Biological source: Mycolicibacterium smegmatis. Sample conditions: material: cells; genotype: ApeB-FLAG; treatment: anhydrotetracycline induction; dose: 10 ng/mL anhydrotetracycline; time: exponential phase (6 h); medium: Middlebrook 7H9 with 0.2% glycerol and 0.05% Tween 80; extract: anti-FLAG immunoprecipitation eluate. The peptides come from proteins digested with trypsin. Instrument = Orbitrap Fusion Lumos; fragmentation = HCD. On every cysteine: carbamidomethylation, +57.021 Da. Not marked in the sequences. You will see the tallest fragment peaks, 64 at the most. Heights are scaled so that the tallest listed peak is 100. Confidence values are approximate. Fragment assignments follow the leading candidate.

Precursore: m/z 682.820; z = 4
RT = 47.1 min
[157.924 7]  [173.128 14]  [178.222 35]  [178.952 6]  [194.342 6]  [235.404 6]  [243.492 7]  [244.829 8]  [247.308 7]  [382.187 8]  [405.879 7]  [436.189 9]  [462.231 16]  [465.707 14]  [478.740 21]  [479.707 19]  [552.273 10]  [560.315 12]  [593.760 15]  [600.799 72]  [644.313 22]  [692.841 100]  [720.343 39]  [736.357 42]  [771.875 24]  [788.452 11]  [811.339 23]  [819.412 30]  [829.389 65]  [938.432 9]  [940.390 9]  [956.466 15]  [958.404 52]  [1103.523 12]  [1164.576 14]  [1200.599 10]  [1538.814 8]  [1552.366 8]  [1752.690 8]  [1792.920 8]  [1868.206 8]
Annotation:
560.315	y6
720.343	y7 +C
819.412	y8 +V
956.466	y9 +H
478.740	y9++
552.273	y10++ +F
1200.599	y11 +P
600.799	y11++
644.313	y12++ +S
692.841	y13++ +P
462.231	y13+++
736.357	y14++ +S
771.875	y15++ +A
829.389	y16++ +D
811.339	b7
958.404	b8 +F
479.707	b8++
593.760	b10++ +ID
940.390	b8-H2O
382.187	int PFH
Ranked matches:
* SPHSLCEFIDASPSPFHVCATAAAR - confident, 99%
Calculated mass: 2727.2534 Da
Explained intensity: 74%
Cleavages seen: 13 of 24
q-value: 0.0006
Neutral mass: 2727.251 Da